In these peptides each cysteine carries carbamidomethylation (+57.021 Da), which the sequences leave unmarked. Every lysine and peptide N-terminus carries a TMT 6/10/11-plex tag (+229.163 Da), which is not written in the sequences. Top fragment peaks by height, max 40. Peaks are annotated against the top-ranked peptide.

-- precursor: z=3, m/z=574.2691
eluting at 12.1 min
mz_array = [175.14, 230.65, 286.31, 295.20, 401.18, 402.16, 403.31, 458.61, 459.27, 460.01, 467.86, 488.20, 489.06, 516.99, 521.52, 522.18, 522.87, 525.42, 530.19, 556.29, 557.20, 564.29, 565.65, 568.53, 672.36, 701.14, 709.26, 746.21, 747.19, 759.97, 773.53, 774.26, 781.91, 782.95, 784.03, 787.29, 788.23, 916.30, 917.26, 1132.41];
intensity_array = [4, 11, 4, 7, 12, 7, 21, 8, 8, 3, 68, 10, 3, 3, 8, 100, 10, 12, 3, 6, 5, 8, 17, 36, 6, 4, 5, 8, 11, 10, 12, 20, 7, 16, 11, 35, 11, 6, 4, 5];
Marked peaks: 175.14 y1 | 230.65 y3 2+ | 295.20 y4 2+ | 401.18 b2 | 403.31 y6 2+ | 458.61 b7 2+ or y7-H2O 2+ | 467.86 y7 2+ | 488.20 b3 | 489.06 b3 13C | 525.42 y8 2+ | 672.36 b5 | 774.26 b12 2+ | 787.29 b6 | 788.23 b6 13C | 916.30 b7 | 917.26 b7 13C | 1132.41 b9
First choice: GNSPSDESEERER
Match probability: 99%
Modifications: only the fixed ones | Calculated monoisotopic mass: 1719.7863 Da | Mass error: -0.5 ppm | Matched intensity: 45% | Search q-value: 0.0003 | Protein match: Astrotactin-1 (Astn1, Q61137) | Protein positions: 899-911 | Measured neutral mass: 1719.785 Da | Order taken from the database: G1-N2, P4-S5, S8-E9, R11-E12

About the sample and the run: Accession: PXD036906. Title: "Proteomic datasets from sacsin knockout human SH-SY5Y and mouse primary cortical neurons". In terms of species, the sample is from Mus musculus. Proteolytic enzyme: trypsin. The spectra were recorded with CID fragmentation. MS2 resolution: low (0.5 m/z tolerance).